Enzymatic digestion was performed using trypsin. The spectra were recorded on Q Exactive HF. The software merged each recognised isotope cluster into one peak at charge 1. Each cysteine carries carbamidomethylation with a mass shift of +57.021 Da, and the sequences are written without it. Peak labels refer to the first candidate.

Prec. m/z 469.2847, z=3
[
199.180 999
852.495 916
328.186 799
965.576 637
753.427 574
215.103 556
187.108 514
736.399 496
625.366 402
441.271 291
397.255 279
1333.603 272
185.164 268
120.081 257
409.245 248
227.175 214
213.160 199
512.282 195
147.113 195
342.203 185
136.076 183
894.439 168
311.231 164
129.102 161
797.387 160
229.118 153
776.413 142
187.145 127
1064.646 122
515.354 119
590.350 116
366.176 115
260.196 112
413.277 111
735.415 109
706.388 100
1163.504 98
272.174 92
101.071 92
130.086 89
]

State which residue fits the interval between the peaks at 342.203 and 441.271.
That is a gap of 99.068, so it matches valine (V) (residue mass 99.068).

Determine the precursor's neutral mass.
Using (m/z − 1.00728) × 3, the mass is 1404.832 Da.

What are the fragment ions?
199.180 (a2); 852.495 (y7); 328.186 (LDV internal); 965.576 (y8); 753.427 (y6); 215.103 (DV internal); 187.108 (DV-CO internal); 736.399 (y6-NH3); 625.366 (y5); 441.271 (b4); 397.255 (y3); 185.164 (VL-CO internal); 227.175 (b2); 213.160 (VL internal); 512.282 (y4); 147.113 (y1); 342.203 (b3); 129.102 (y1-H2O); 229.118 (LD internal); 1064.646 (y9); 366.176 (LDH internal); 260.196 (y2); 413.277 (a4); 735.415 (y6-H2O); 101.071 (imm(Q)); 130.086 (y1-NH3)

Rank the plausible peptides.
LLDVLVQLDHLK [very strong]

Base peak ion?
m/z 199.180 is a2: the first 2 residues (LL), charge 1+, minus CO.

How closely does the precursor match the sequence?
The mass error is -1.3 ppm, as the calculated m/z is 469.2853.

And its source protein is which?
Protein PIR (PIR, Q5S2C3), residues 159 to 170; number of other genes with the same peptide: 4.